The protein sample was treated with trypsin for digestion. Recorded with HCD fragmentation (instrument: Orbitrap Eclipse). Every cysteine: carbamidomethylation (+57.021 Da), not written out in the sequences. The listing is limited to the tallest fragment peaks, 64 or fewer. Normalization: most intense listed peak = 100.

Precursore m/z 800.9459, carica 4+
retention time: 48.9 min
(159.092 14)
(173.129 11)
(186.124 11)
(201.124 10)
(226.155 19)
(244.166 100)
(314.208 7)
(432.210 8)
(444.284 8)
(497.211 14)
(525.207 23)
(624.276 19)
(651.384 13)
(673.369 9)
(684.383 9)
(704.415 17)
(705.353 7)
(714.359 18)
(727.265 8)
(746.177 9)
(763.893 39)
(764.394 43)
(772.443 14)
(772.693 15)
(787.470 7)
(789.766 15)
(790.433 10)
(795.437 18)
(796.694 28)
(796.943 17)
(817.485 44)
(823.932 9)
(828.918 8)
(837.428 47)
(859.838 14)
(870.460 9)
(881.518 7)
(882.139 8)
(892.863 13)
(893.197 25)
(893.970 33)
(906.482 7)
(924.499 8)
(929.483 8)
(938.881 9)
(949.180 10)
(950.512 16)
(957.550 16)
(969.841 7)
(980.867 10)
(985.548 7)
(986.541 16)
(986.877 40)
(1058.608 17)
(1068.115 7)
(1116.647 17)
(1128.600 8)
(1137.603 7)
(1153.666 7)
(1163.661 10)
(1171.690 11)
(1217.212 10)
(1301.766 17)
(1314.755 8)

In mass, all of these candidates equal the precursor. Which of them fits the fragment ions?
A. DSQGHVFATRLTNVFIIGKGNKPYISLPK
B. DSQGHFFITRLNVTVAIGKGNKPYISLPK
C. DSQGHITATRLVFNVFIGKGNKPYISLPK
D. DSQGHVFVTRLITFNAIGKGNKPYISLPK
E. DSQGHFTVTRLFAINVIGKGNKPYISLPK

A
b and y ions matched in the spectrum: 20 for A, 15 for B, 15 for C, 17 for D and 15 for E.

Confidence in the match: very strong, 99%
Fragment matches: y2 244.166 | b15^2 837.428 | y7 817.485 | b14^2 13C 764.394 | b27^3 13C 986.877 | b14^2 763.893 | b16^2 893.970 | precursor-17^4 796.694 | y24^3 13C 893.197 | b5 525.207 | b6 624.276 | y2-18 226.155 | b22^3 795.437 | b13^2 714.359 | precursor-17^4 13C 796.943 | y12 1301.766 | y10 1116.647 | b27^3 986.541 | y26^3 957.550 | b17^2 950.512 | y23^3 859.838 | a5 497.211 | y12^2 651.384 | y24^3 892.863 | int(GK) 186.124 | int(IS-28) 173.129 | y21-17^2 1171.690 | int(IS) 201.124 | b24^3 882.139 | b15-17^2 828.918 | b21^2 1128.600 | y4 444.284 | int(ISL) 314.208 | b13-18^2 705.353